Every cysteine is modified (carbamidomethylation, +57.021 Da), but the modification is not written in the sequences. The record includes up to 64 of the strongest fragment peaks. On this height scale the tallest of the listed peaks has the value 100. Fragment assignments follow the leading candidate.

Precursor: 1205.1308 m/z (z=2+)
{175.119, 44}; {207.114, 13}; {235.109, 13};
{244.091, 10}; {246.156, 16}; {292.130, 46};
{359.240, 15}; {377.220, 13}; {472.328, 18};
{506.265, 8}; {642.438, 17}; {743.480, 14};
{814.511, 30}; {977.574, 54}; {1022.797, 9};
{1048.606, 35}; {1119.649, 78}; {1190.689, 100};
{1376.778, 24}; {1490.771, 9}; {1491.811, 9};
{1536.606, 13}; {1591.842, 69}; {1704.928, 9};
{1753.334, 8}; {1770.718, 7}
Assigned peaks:
175.119: y1
246.156: y2
359.240: y3
472.328: y4
642.438: y6
743.480: y7
814.511: y8
977.574: y9
1048.606: y10
1119.649: y11
1190.689: y12
1376.778: y13
1591.842: y15
1704.928: y16
235.109: b2
292.130: b3
207.114: a2
244.091: internal EN
ID: AYGIENGLTNWAAAYATGLLLAR
Match probability: 99%
Modifications: none
Theoretical neutral mass: 2408.2488 Da
Precursor mass error: -0.7 ppm
Explained intensity: 89%
Bond coverage: 16 of 22
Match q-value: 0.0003
Protein match: Ribosomal protein L5 homologue (smu4331, Q2WEJ8)
Organism: Sordaria macrospora
Order not shown by the fragments: A1-Y2, I4-G7, T9-N10, G18-L19

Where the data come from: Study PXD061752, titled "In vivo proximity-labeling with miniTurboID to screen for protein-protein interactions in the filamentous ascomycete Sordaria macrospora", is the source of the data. Biological source: Sordaria macrospora. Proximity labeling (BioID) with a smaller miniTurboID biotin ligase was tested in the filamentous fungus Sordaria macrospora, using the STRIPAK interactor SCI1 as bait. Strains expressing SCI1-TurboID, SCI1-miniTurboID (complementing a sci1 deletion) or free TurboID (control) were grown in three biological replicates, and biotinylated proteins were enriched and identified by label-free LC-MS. The sample: material: mycelium, biotin affinity-enriched proteins; medium: Biomalt maize medium. Enzymatic digestion was performed using trypsin. Instrument | Q Exactive HF. Processing: isotope clusters collapsed and converted to charge 1; other peaks left as measured.